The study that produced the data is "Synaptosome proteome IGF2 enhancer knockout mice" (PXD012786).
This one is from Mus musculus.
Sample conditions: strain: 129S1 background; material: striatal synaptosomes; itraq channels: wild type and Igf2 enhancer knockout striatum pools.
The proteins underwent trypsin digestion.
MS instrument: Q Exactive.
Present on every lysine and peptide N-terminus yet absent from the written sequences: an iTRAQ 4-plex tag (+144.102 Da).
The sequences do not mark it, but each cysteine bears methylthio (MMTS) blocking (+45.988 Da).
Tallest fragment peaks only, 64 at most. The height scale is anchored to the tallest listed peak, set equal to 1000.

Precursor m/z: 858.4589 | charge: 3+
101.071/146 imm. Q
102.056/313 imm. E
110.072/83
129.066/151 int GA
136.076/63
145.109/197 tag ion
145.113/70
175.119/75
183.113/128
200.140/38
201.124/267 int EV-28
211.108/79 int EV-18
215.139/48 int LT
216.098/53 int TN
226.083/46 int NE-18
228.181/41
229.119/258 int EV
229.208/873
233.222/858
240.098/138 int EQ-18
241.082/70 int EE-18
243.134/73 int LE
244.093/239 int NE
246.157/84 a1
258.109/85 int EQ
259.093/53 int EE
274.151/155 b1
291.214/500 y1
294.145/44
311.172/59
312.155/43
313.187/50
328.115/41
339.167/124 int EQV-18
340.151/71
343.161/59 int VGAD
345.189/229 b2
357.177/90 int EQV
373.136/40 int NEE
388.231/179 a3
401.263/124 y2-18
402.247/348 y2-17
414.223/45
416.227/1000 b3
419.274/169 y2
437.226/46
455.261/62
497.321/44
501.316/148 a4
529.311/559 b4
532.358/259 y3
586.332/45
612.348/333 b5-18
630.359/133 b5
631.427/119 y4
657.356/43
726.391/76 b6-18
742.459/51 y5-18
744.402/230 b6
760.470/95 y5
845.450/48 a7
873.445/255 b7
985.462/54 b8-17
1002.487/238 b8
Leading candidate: EAALTNEEVGADLEQVEVLQK (very high)
Modifications: only the fixed ones | Formula: C105[13C]6H185N27[15N]2O40 | Calculated monoisotopic mass: 2572.3476 Da | Error: +2.8 ppm | Cleavages seen: 13 of 20 | From protein: Spectrin alpha chain, non-erythrocytic 1 (Sptan1, P16546) | Location: 1111-1131 | Species: Mus musculus | Neutral mass: 2572.355 Da | Order not fixed by the main ion series: V9-V16